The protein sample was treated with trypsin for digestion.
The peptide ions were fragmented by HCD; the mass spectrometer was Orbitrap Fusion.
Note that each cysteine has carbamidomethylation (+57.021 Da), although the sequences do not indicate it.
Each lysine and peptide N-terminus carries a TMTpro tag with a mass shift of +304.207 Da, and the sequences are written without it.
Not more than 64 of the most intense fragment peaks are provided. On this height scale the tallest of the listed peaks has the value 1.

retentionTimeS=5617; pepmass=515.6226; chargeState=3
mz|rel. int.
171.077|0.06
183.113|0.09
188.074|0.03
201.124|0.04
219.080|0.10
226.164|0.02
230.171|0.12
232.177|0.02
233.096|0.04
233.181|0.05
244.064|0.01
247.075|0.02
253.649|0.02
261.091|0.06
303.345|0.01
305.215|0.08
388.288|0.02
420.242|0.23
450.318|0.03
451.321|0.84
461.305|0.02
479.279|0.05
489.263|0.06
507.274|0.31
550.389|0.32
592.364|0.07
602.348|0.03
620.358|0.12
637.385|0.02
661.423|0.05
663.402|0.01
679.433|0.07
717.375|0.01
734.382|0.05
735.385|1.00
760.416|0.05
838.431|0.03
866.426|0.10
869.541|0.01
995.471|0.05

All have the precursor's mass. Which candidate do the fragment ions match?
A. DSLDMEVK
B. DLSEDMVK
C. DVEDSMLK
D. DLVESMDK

Choice A, DSLDMEVK.

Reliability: confident
Ion assignments: 183.113: int(SL-H2O), 201.124: int(SL), 219.080: int(DM-CO), 226.164: y1++, 233.096: int(ME-CO), 247.075: int(DM), 261.091: int(ME), 305.215: tag ion, 420.242: b1, 451.321: y1, 479.279: a2, 489.263: b2-H2O, 507.274: b2, 550.389: y2, 592.364: a3, 602.348: b3-H2O, 620.358: b3, 661.423: y3-H2O, 679.433: y3, 717.375: b4-H2O, 735.385: b4, 838.431: a5, 866.426: b5, 995.471: b6